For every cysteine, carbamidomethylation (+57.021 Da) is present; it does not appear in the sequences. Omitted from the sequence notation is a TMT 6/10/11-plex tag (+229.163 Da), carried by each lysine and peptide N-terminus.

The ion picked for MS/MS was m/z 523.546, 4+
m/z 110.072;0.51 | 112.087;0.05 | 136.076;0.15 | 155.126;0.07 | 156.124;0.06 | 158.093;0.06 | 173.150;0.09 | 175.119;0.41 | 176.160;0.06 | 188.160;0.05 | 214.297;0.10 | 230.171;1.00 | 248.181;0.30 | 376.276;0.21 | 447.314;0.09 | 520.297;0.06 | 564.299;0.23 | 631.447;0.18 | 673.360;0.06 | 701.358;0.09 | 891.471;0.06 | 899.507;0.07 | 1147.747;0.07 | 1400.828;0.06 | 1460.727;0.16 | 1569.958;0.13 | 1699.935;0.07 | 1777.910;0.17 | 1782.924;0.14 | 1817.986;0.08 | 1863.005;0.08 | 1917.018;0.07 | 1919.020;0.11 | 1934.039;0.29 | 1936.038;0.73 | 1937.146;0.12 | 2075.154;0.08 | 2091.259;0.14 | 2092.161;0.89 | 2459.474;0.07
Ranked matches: {"YCQKYGSDKVR": 0.90}
Explained intensity: 29%
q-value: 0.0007
From protein: Dolichyl-phosphate beta-glucosyltransferase (ALG5, Q9Y673)
Location: 123-133
Stretches of unproven order: Y1-S7
What each peak is: 112.087: immonium R-NH3 | 136.076: immonium Y | 158.093: y1-NH3 | 175.119: y1 | 230.171: tag ion | 631.447: y3 | 673.360: b7++ | 1460.727: b8 | 1817.986: b9

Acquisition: The sample derives from Homo sapiens. Conditions of this sample: strain: iPSC line with NKX2-1 GFP and SFTPC tdTomato reporters; material: iPSC-derived alveolar epithelial type 2 cells; genotype: doxycycline-inducible KRAS G12D in AAVS1; extract: whole proteome; tmt mix: doxycycline vs vehicle. Proteins were cut into peptides with trypsin. Tandem mass spectra were obtained on Q Exactive HF-X. The peak lists were processed by MaxQuant, which moves fragments of known charge to their 1+ m/z.